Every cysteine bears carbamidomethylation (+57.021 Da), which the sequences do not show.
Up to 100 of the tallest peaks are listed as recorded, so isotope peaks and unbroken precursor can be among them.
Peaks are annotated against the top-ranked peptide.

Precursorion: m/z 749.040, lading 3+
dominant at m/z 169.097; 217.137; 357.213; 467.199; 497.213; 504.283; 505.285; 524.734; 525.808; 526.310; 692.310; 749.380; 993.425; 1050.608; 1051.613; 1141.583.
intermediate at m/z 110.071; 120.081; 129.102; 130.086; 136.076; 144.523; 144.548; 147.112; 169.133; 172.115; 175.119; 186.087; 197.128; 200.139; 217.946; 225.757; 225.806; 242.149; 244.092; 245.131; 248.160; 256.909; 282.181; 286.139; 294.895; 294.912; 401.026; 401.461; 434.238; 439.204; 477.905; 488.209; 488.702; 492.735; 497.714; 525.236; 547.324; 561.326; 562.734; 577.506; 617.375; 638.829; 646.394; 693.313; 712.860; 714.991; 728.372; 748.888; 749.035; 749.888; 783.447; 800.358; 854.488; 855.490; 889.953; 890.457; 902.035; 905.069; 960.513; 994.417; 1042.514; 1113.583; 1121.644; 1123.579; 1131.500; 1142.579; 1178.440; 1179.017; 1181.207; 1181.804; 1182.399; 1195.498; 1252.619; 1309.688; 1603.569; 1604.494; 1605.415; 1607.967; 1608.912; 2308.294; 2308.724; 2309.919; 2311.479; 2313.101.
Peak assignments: 147.112 y(1), 248.160 y(2), 434.238 y(3), 547.324 y(4), 646.394 y(5), 783.447 y(6), 854.488 y(7), 1050.608 y(9), 525.808 y(9) 2+, 1121.644 y(10), 561.326 y(10) 2+, 889.953 y(17) 2+, 186.087 b(2), 467.199 b(5), 692.310 b(8), 993.425 b(11), 497.213 b(11) 2+, 562.734 b(12) 2+, 1195.498 b(13), 800.358 b(17) 2+, 129.102 y(1)-H2O, 130.086 y(1)-NH3, 488.209 b(11)-H2O 2+, 488.702 b(11)-NH3 2+, 1131.500 b(13)-CH4SO, 439.204 a(5), 749.035 precursor 3+, 617.375 int(PVAHVL), 110.071 H immonium, 497.714 b(11) 2+ isotope, 526.310 y(9) 2+ isotope, 693.313 b(8) isotope, 855.490 y(7) isotope, 890.457 y(17) 2+ isotope, 1051.613 y(9) isotope
Plausible peptides:
  ANSGHPGAPM[+15.9949]GMAPVAHVLWTK (confidence 0.98)
Modified residues: oxidation on M10 | Chemical formula: C99H153N29O27S2 | Matched intensity: 41% | Bonds covered: 13 of 21 | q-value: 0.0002 | Protein: Transketolase (A0A0F7SRS6)

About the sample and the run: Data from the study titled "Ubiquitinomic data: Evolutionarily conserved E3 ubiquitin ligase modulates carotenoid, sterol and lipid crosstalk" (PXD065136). The sample was taken from Phaffia rhodozyma. Experimental condition: strain: CBS 6938; material: cells; time: 12 h culture; extract: K-ε-GG ubiquitin remnant peptide enrichment. Digestion was done with trypsin. Which instrument and fragmentation? Q Exactive HF-X and HCD.